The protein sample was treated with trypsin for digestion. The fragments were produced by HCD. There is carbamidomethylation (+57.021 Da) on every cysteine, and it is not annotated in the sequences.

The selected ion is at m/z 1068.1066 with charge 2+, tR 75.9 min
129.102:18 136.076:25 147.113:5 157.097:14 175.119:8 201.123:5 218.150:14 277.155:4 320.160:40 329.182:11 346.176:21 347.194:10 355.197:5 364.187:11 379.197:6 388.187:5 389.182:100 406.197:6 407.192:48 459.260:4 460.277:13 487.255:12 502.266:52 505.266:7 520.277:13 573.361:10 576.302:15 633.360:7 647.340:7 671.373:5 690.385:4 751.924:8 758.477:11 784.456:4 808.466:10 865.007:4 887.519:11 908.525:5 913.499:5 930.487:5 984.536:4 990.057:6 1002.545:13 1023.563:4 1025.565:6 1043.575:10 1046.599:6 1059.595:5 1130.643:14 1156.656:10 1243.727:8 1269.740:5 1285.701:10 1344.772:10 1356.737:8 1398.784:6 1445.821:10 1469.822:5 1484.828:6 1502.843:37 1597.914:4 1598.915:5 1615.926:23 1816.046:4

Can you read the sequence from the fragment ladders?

The precursor has m/z 1068.1066 and charge 2+, which gives a neutral mass of 2134.199 Da.

In the y series, reading runs from the C-terminus and begins at water plus a proton (19.018):
y1 147.113: +128.095 = K
y2 218.150: +71.037 = A
y3 347.194: +129.044 = E
y4 460.277: +113.083 = L/I
y5 573.361: +113.084 = L/I
y7 758.477: +185.116 = maybe G + K; order not shown
y8 887.519: +129.042 = E
y9 1002.545: +115.026 = D
y10 1130.643: +128.098 = K
y11 1243.727: +113.084 = L/I
y12 1344.772: +101.045 = T
y13 1445.821: +101.049 = T
y14 1502.843: +57.022 = G
y15 1615.926: +113.083 = L/I
y17 1816.046: +200.120 = maybe L/I + S, or T + V; order not shown
The last y ion falls 319.16 short of MH+, which corresponds to maybe R + Y; order not shown

b-ion series, N-terminus onward, starting at 1.007 (a proton):
b ion 157.097: +156.090 = maybe R, or G + V; order not shown
b ion 320.160: +163.063 = Y
b ion 407.192: +87.032 = S
b ion 520.277: +113.085 = L/I
b ion 633.360: +113.083 = L/I
b ion 690.385: +57.025 = G

These steps get as far as <156.090>YSLLGTTLKDE<185.116>LLEAK, leaving the gaps open. Leu and Ile weigh the same, so both are written L.

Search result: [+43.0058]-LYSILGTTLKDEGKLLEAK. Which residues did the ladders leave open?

The gap of 156.090 is [+43.0058]-L, calculated 156.090.
The gap of 185.116 is GK, calculated 185.116.
Peptide mass: 2134.189 Da (calculated).

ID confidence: confident
Explained peaks: y1 147.11, y2 218.15, y3 347.19, y4 460.28, y5 573.36, y7 758.48, y8 887.52, y9 1002.55, y10 1130.64, y11 1243.73, y12 1344.77, y13 1445.82, y14 1502.84, y14^2 751.92, y15 1615.93, y15^2 808.47, y16^2 865.01, y17 1816.05, y17^2 908.53, y18^2 990.06, b1 157.10, b2 320.16, b3 407.19, b4 520.28, b5 633.36, b6 690.39, y2-17 201.12, y3-18 329.18, y9-18 984.54, y14-18 1484.83, y15-18 1597.91, b3-18 389.18, b4-18 502.27, a1 129.10, a3 379.20, prec-17^2 1059.60, internal YSI-18 346.18, internal YSI 364.19, Y immonium 136.08, y15-18 M+1 1598.92